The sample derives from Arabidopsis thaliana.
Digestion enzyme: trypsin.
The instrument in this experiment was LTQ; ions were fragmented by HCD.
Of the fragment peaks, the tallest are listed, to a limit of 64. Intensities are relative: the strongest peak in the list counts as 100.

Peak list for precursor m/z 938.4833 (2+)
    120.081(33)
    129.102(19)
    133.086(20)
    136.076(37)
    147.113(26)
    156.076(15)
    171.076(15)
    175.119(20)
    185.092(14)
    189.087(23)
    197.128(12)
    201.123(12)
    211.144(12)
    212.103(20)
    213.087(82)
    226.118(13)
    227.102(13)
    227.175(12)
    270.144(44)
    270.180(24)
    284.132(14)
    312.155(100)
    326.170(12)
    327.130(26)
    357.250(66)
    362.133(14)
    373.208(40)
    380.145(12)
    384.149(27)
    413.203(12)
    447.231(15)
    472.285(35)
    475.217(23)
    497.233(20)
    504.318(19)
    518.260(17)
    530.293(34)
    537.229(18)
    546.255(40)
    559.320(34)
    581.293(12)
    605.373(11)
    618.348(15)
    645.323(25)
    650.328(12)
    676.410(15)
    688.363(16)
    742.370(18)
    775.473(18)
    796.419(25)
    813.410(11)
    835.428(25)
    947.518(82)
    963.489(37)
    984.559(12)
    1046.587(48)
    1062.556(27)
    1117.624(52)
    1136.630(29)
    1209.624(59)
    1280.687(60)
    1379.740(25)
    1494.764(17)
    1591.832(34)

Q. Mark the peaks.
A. 120.081 [F immonium], 175.119 [y1], 327.130 [int(PND)], 384.149 [int(GPND)], 472.285 [y4], 497.233 [b5], 537.229 [b6-17], 559.320 [y5], 688.363 [y6], 835.428 [y7], 963.489 [y8], 1062.556 [y9], 1209.624 [y10], 1379.740 [y12], 1494.764 [y13]

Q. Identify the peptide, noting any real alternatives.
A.
1. LGPNDGIFVQFESPSLR (0.99)

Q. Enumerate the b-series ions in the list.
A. b5.

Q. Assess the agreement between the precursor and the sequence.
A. Compared with the calculated m/z (938.4836), the error amounts to -0.3 ppm.

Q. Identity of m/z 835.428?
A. m/z 835.428, ion y7, the last 7 residues (FESPSLR), charge 1+.